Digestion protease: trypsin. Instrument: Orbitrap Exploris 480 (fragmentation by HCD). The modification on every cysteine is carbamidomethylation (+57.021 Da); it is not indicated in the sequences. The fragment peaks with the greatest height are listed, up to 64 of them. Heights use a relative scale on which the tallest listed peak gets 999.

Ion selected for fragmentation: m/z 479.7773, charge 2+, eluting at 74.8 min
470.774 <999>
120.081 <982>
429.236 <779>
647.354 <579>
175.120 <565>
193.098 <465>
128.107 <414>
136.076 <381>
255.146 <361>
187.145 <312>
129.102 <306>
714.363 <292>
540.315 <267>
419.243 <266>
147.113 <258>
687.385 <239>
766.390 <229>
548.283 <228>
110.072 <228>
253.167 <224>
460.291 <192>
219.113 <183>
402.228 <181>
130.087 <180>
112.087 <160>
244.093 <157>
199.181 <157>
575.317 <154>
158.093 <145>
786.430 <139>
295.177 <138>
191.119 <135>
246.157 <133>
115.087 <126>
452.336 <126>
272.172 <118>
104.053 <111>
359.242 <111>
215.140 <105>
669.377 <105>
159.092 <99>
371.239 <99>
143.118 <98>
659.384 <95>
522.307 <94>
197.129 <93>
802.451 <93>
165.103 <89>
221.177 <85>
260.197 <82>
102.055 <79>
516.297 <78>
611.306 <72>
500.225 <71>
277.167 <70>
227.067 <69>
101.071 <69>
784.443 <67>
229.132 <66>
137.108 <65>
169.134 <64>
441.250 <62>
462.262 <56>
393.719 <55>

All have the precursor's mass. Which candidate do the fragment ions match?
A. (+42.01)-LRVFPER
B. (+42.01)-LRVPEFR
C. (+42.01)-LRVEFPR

Option C, (+42.01)-LRVEFPR. b and y ions matched: 5 for A, 5 for B and 9 for C.

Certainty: good
Labelled peaks:
102.055,imm(E)
112.087,imm(R-17)
120.081,imm(F)
128.107,a1
158.093,y1-17
175.120,y1
255.146,y2-17
272.172,y2
295.177,b2-17
393.719,y6-17^2
402.228,y6^2
419.243,y3
470.774,prec-18^2
522.307,b4-18
540.315,b4
548.283,y4
647.354,y5
669.377,b5-18
687.385,b5
784.443,b6
786.430,y6-17